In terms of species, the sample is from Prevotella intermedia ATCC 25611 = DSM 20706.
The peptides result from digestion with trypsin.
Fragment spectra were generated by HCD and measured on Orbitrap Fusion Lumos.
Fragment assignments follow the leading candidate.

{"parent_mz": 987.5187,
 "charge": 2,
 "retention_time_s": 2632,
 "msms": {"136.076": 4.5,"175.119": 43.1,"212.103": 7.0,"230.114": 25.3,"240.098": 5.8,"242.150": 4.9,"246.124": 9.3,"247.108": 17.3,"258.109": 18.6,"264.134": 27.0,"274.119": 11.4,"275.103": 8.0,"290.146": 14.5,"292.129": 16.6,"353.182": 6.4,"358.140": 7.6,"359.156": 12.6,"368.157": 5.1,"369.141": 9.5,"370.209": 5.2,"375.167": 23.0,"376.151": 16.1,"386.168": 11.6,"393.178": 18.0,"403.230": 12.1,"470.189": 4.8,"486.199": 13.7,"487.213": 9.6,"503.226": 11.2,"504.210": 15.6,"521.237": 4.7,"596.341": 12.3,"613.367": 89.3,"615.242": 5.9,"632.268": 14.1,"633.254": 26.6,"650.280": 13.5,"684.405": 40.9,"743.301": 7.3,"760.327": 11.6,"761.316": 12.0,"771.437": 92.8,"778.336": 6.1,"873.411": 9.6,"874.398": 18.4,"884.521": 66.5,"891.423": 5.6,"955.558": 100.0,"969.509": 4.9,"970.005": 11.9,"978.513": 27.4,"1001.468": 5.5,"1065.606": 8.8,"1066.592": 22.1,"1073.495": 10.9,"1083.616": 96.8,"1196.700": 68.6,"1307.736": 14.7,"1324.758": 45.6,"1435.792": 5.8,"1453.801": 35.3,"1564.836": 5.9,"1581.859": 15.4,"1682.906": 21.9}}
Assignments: {"y1 +R": 175.12, "y2 +D": 290.15, "y3 +I": 403.23, "y5 +PI": 613.37, "y6 +A": 684.41, "y7 +S": 771.44, "y8 +L": 884.52, "y9 +A": 955.56, "y10 +Q": 1083.62, "y11 +L": 1196.70, "y12 +Q": 1324.76, "y13 +E": 1453.80, "y14 +Q": 1581.86, "y15 +T": 1682.91, "b2 +QY": 292.13, "b3 +T": 393.18, "b4 +Q": 521.24, "b5 +E": 650.28, "b6 +Q": 778.34, "b7 +L": 891.42, "y5-NH3": 596.34, "y10-H2O": 1065.61, "y10-NH3": 1066.59, "y12-NH3": 1307.74, "y13-H2O": 1435.79, "y14-NH3": 1564.84, "b2-H2O": 274.12, "b2-NH3": 275.10, "b3-H2O": 375.17, "b3-NH3": 376.15, "b4-H2O": 503.23, "b4-NH3": 504.21, "b5-H2O": 632.27, "b5-NH3": 633.25, "b6-H2O": 760.33, "b6-NH3": 761.32, "b7-H2O": 873.41, "b7-NH3": 874.40, "b8-H2O": 1001.47, "b9-NH3": 1073.50, "a2": 264.13, "precursor-H2O²⁺": 978.51, "int. TQ-H2O": 212.10, "int. TQ": 230.11, "int. QE-H2O": 240.10, "int. QL": 242.15, "int. QE": 258.11, "int. TQE": 359.16, "int. QEQ-H2O": 368.16, "int. QLQ": 370.21, "int. QEQ": 386.17, "int. TQEQ": 487.21, "imm Y": 136.08}
Possible peptides:
1. QYTQEQLQALSAPIIDR [confident, 99%]
Elemental formula: C86H140N24O29; Theoretical neutral mass: 1973.0218 Da; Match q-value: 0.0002